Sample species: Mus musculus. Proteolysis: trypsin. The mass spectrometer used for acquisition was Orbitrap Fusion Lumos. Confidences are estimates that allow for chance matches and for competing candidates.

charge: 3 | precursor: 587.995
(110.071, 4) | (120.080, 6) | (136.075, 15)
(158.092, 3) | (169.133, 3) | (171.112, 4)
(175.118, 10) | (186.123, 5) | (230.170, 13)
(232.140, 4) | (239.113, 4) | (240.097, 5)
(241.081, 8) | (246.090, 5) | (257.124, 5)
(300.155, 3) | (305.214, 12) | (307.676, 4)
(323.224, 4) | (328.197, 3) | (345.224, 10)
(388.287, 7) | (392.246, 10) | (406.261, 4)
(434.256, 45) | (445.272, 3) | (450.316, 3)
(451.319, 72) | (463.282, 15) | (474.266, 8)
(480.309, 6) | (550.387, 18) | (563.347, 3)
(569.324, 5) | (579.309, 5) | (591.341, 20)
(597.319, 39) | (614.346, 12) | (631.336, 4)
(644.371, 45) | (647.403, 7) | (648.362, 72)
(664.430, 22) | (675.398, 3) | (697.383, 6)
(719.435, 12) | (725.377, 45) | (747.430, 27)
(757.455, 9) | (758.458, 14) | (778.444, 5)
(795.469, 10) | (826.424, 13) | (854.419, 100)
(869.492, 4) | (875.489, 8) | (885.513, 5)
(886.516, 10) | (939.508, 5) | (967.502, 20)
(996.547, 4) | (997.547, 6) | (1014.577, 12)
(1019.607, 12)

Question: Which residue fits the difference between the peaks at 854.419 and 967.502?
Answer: The residue mass of leucine or isoleucine (L/I) is 113.084, which matches the gap of 113.083.

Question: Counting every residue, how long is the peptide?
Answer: 9 amino acid residues.

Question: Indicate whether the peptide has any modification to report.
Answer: Yes, it bears a TMTpro tag on the N-terminus and a TMTpro tag on K9.

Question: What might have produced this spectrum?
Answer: {"(tmtpro)-EYQELMNVK(tmtpro)": 0.99}

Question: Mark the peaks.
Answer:
136.08  imm Y
246.09  int(MN)
305.21  intact tag
406.26  a_1
434.26  b_1
451.32  y_1
550.39  y_2
569.32  a_2
579.31  b_2-H2O
597.32  b_2
647.40  y_3-NH3
664.43  y_3
697.38  a_3
725.38  b_3
778.44  y_4-NH3
795.47  y_4
826.42  a_4
854.42  b_4
939.51  a_5
967.50  b_5

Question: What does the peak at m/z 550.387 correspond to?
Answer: m/z 550.387 is labelled y_2, which refers to the last 2 residues (VK), charge 1+.

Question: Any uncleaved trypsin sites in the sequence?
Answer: There are none.